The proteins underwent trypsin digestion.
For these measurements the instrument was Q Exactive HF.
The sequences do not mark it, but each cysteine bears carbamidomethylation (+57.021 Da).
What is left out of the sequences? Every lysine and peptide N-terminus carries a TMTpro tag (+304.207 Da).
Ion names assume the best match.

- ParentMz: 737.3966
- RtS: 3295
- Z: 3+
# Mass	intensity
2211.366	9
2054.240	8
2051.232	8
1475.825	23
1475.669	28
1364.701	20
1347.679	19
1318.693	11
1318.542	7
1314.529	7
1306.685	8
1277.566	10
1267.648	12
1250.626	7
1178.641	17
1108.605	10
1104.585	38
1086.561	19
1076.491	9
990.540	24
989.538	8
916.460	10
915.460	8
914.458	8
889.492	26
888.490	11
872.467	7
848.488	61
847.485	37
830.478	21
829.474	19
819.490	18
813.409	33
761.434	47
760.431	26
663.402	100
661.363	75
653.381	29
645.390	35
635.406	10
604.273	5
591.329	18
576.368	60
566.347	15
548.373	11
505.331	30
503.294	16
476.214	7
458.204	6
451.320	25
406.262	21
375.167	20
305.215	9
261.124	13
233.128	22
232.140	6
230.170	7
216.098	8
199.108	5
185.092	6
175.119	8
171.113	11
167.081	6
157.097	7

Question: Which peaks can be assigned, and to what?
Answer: y1 +R = 175.119, y2 +G = 232.140, y5 +GTL = 503.294, y7 +AS = 661.363, y8 +V = 760.431, y9 +Q = 888.490, y10 +T = 989.538, b1 +T = 406.262, b2 +V = 505.331, b3 +A = 576.368, b4 +S = 663.402, b6 +PS = 847.485, y11-NH3 = 1086.561, b4-H2O = 645.390, b6-H2O = 829.474, a3 = 548.373, a4 = 635.406, a6 = 819.490, internal-ASG = 216.098, internal-PYN = 375.167, internal-PYNT = 476.214, internal-PYNTQ = 604.273, whole tag = 305.215

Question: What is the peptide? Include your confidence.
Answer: TVASPSPYNTQVASGTLGR, probability 0.99